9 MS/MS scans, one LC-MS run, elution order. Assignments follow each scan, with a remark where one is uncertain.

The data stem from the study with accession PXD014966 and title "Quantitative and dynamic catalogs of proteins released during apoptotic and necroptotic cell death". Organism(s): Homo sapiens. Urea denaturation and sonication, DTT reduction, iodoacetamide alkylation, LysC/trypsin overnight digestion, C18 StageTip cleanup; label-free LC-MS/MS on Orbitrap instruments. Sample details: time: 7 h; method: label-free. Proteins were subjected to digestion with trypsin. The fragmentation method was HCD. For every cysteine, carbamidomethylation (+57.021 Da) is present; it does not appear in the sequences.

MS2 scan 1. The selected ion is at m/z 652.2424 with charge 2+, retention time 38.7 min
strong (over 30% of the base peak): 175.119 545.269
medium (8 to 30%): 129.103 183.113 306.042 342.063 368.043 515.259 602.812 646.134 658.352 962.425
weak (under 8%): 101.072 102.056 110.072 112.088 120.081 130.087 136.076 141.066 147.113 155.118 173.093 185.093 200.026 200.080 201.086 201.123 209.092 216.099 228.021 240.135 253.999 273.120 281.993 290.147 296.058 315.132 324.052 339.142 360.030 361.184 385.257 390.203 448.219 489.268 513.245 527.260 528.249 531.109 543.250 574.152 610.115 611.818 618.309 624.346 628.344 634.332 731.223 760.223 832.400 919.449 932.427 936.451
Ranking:
* AENYDIPSADR and an iron(III) ion in place of three protons (+52.911 Da), position not fixed by the fragments (fairly confident, 90%)
Peaks accounted for: 175.119 (y1 +R); 290.147 (y2 +D); 361.184 (y3 +A); 448.219 (y4 +S); 545.269 (y5 +P); 658.352 (y6 +I); 936.451 (y8 +YD); 253.999 (b2 +AE(fe)); 368.043 (b3 +N); 531.109 (b4 +Y); 646.134 (b5 +D); 273.120 (y2-NH3); 527.260 (y5-H2O); 528.249 (y5-NH3); 185.093 (internal-PS); 112.088 (immonium R-NH3); 136.076 (immonium Y)

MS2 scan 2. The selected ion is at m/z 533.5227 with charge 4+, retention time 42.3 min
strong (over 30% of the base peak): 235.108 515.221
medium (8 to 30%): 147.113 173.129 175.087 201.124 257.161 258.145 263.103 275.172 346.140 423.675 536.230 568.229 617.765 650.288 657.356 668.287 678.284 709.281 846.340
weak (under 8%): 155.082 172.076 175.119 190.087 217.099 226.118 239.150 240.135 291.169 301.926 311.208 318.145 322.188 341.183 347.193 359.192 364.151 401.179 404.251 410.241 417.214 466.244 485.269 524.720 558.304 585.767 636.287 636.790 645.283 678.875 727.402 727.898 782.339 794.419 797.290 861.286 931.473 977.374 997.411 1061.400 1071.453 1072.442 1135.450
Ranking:
* RDQ(deam)NYPGAIAIHHPNVAEK (leaning, 70%)
* RDQN(deam)YPGAIAIHHPNVAEK (doubtful, 25%)
Same sequence; the site is what is uncertain.
Peaks accounted for (best match): 147.113 (y1 +K); 347.193 (y3 +AE); 657.356 (y6 +PNV); 794.419 (y7 +H); 931.473 (y8 +H); 466.244 (y8(2+)); 558.304 (y10(2+) +AI); 678.875 (y13(2+) +GAI); 727.402 (y14(2+) +P); 485.269 (y14(3+)); 401.179 (b3 +RDQ(deam)); 515.221 (b4 +N); 678.284 (b5 +Y); 258.145 (y2-H2O); 650.288 (a5); 226.118 (internal-PGA); 318.145 (internal-YPG); 322.188 (internal-AIH); 410.241 (internal-PGAIA); 727.898 (y14(2+) iso1)

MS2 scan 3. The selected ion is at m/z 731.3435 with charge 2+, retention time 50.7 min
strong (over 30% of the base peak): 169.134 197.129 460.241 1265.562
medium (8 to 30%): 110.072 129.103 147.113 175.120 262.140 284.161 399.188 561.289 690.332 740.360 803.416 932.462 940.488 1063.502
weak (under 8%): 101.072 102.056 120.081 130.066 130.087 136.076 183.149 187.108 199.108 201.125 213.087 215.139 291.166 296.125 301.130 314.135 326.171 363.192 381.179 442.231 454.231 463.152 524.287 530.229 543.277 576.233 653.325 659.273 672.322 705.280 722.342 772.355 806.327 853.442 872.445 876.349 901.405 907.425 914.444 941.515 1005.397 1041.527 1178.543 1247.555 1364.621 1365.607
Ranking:
* PVSDMELETPTDK (confident, 99%)
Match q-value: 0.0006
Peaks accounted for: 147.113 (y1 +K); 262.140 (y2 +D); 363.192 (y3 +T); 460.241 (y4 +P); 561.289 (y5 +T); 690.332 (y6 +E); 803.416 (y7 +L); 932.462 (y8 +E); 1063.502 (y9 +M); 1265.562 (y11 +SD); 1364.621 (y12 +V); 197.129 (b2 +PV); 284.161 (b3 +S); 399.188 (b4 +D); 530.229 (b5 +M); 659.273 (b6 +E); 772.355 (b7 +L); 901.405 (b8 +E); 129.103 (y1-H2O); 130.087 (y1-NH3); 442.231 (y4-H2O); 543.277 (y5-H2O); 672.322 (y6-H2O); 914.444 (y8-H2O); 1247.555 (y11-H2O); 381.179 (b4-H2O); 169.134 (a2); 722.342 (precursor-H2O(2+)); 187.108 (internal-VS); 199.108 (internal-TP); 296.125 (internal-PTD-H2O); 314.135 (internal-PTD); 463.152 (internal-SDME); 102.056 (immonium E)

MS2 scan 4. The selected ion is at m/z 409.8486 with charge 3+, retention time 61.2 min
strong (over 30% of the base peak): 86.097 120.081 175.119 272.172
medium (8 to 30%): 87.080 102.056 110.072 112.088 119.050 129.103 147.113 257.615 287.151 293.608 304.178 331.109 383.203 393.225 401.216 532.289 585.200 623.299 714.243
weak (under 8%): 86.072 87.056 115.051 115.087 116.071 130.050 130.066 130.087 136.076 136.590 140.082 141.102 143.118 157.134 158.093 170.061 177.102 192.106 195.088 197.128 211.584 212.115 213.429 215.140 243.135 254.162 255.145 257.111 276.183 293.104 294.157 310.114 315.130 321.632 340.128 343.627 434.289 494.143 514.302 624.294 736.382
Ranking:
* FRIDELEPR, carrying an iron(III) ion in place of three protons (+52.911 Da) at an undetermined site (fairly confident, 90%)
Peaks accounted for: 175.119 (y1 +R); 272.172 (y2 +P); 136.590 (y2(2+)); 401.216 (y3 +E); 514.302 (y4 +L); 304.178 (b2 +FR); 585.200 (b4 +ID(fe)); 293.104 (b4(2+)); 714.243 (b5 +E); 158.093 (y1-NH3); 254.162 (y2-H2O); 255.145 (y2-NH3); 383.203 (y3-H2O); 192.106 (y3-H2O(2+)); 287.151 (b2-NH3); 276.183 (a2); 215.140 (internal-EL-CO); 243.135 (internal-EL); 86.097 (immonium L/I); 102.056 (immonium E); 112.088 (immonium R-NH3); 120.081 (immonium F)

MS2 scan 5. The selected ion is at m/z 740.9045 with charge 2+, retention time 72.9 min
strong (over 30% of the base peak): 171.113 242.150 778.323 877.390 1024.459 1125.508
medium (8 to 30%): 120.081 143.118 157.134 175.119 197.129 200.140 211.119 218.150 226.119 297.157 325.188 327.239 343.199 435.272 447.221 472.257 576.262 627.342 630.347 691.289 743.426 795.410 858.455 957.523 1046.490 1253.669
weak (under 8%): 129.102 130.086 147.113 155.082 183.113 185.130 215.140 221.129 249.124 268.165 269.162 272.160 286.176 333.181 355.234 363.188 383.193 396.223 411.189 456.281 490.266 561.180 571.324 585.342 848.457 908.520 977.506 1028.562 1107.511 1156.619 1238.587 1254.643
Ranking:
* NLPGAAVDLPAVSEK (confident, 99%)
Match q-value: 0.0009
Peaks accounted for: 147.113 (y1 +K); 363.188 (y3 +SE); 630.347 (y6 +PAV); 743.426 (y7 +L); 858.455 (y8 +D); 957.523 (y9 +V); 1028.562 (y10 +A); 1156.619 (y12 +GA); 1253.669 (y13 +P); 627.342 (y13(2+)); 325.188 (b3 +NLP); 129.102 (y1-H2O); 130.086 (y1-NH3); 200.140 (a2)

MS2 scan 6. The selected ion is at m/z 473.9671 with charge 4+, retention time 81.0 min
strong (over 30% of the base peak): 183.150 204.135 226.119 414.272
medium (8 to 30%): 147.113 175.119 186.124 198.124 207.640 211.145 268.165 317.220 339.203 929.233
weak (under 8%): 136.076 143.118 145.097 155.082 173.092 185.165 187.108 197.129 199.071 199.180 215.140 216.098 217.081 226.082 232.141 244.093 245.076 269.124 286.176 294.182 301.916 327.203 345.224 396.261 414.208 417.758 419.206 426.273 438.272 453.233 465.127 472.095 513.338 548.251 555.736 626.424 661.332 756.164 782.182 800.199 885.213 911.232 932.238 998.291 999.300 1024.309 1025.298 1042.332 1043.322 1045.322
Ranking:
* ATNESEDEIPQLVPIGK plus an iron(III) ion in place of three protons (+52.911 Da), site not determined (fairly confident, 90%)
Peaks accounted for: 147.113 (y1 +K); 204.135 (y2 +G); 317.220 (y3 +I); 414.272 (y4 +P); 207.640 (y4(2+)); 513.338 (y5 +V); 626.424 (y6 +L); 426.273 (y8(2+) +PQ); 173.092 (b2 +AT); 800.199 (b7); 929.233 (b8 +E); 186.124 (y2-H2O); 187.108 (y2-NH3); 396.261 (y4-H2O); 417.758 (y8-NH3(2+)); 155.082 (b2-H2O); 269.124 (b3-H2O); 782.182 (b7-H2O); 911.232 (b8-H2O); 1024.309 (b9-H2O); 1025.298 (b9-NH3); 145.097 (a2); 183.150 (internal-IP-CO); 197.129 (internal-VP); 198.124 (internal-PQ-CO); 199.071 (internal-ES-H2O); 211.145 (internal-IP); 216.098 (internal-TN); 217.081 (internal-ES); 226.082 (internal-NE-H2O); 226.119 (internal-PQ); 244.093 (internal-NE); 245.076 (internal-DE); 268.165 (internal-PIG); 339.203 (internal-IPQ); 438.272 (internal-PQLV)

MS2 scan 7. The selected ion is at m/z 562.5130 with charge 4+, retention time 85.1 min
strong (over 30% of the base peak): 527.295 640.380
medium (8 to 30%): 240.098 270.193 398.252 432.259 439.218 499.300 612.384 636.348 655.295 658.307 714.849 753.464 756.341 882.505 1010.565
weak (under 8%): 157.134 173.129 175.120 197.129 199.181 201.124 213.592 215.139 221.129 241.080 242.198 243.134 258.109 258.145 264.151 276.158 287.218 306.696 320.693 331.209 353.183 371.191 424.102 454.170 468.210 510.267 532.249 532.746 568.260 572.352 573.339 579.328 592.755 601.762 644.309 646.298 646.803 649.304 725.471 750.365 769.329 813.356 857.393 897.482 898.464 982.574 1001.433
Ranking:
* RIQEIIEQLDVTTSEYEK and an iron(III) ion in place of three protons (+52.911 Da), position not fixed by the fragments (fairly confident, 90%)
Peaks accounted for: 276.158 (y2 +EK); 439.218 (y3 +Y); 568.260 (y4 +E); 655.295 (y5 +S); 756.341 (y6 +T); 857.393 (y7 +T); 270.193 (b2 +RI); 398.252 (b3 +Q); 527.295 (b4 +E); 264.151 (b4(2+)); 640.380 (b5 +I); 320.693 (b5(2+)); 753.464 (b6 +I); 468.210 (b7(2+) +E(fe)); 646.298 (b10(2+) +QLD); 258.145 (y2-H2O); 510.267 (b4-NH3); 242.198 (a2); 499.300 (a4); 612.384 (a5); 725.471 (a6); 173.129 (internal-VT-CO); 201.124 (internal-VT); 215.139 (internal-EI-CO); 240.098 (internal-QE-H2O); 243.134 (internal-EI); 258.109 (internal-QE); 353.183 (internal-IQE-H2O); 371.191 (internal-IQE); 424.102 (internal-IE(fe)Q)

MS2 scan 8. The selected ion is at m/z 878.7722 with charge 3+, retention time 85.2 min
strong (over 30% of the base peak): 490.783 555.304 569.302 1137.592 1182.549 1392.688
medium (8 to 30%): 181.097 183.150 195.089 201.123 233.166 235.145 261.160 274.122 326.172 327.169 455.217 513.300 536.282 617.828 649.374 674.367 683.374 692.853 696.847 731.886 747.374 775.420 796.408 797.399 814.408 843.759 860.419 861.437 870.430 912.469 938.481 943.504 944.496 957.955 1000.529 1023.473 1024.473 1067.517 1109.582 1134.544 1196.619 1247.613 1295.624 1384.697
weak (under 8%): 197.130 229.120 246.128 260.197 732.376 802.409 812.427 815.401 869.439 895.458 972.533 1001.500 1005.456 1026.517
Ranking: no peptide assigned

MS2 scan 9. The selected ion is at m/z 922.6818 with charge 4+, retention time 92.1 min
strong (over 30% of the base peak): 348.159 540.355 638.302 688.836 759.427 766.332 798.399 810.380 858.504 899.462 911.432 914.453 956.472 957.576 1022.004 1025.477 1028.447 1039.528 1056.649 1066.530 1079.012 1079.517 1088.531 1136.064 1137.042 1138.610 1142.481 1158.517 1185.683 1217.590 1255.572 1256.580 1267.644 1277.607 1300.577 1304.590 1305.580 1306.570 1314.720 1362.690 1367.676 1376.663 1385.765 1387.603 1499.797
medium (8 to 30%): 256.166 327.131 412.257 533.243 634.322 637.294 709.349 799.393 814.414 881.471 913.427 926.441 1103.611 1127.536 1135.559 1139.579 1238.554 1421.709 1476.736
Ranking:
* PNPNDVEFDNLYLDMNGIIHPCTHPEDKPAPK (fairly confident, 90%)
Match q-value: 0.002
Peaks accounted for: 412.257 (y4); 540.355 (y5 +K); 881.471 (y8 +PED); 1376.663 (y12); 688.836 (y12(2+)); 1079.012 (y19(2+)); 1135.559 (y20(2+) +L); 637.294 (b6); 766.332 (b7 +E); 1028.447 (b9 +FD); 1142.481 (b10 +N); 1255.572 (b11 +L); 1238.554 (b11-NH3); 1079.517 (y19(2+) iso1); 1136.064 (y20(2+) iso1); 1256.580 (b11 iso1)